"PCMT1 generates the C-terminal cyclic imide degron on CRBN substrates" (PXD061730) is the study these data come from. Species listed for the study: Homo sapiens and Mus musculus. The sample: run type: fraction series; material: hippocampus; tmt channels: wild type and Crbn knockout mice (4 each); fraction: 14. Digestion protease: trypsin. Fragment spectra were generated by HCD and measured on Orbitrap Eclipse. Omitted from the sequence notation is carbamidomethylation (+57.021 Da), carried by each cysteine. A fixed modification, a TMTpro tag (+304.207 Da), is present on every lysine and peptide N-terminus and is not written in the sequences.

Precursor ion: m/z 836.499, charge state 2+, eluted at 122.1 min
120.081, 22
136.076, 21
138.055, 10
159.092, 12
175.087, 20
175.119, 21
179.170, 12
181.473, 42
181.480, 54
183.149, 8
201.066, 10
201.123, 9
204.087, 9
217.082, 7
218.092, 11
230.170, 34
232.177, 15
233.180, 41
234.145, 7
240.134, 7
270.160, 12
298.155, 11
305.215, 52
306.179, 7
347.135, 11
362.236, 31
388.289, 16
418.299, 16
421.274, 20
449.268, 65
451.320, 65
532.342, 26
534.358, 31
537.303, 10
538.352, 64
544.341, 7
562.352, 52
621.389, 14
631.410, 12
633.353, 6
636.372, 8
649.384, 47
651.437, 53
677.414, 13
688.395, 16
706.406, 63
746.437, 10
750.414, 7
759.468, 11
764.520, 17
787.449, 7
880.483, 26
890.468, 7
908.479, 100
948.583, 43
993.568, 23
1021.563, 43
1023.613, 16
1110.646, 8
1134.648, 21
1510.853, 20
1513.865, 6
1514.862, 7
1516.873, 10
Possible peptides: {"GSLSGW[+15.9949]ILSK": "90%"}
Modified residues: oxidation on W6; Theoretical neutral mass: 1670.9853 Da; Intensity explained: 62%; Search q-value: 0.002; Protein's organism: Mus musculus; Neutral mass: 1670.983 Da; Residues the ladder does not order: none
Matched peaks: 908.48 is b6, 451.32 is y1, 449.27 is b2, 538.35 is y2, 706.41 is b5, 651.44 is y3, 305.22 is tag ion, 562.35 is b3, 649.38 is b4, 948.58 is y5-H2O, 1021.56 is b7, 534.36 is a3, 362.24 is b1, 880.48 is a6, 993.57 is a7, 1134.65 is b8, 421.27 is a2, 764.52 is y4, 1023.61 is y6, 688.40 is b5-H2O, 621.39 is a4, 159.09 is W immonium, 347.14 is int. SGW[+15.9949], 201.12 is int. SL, 1110.65 is y7, 890.47 is b6-H2O, 544.34 is b3-H2O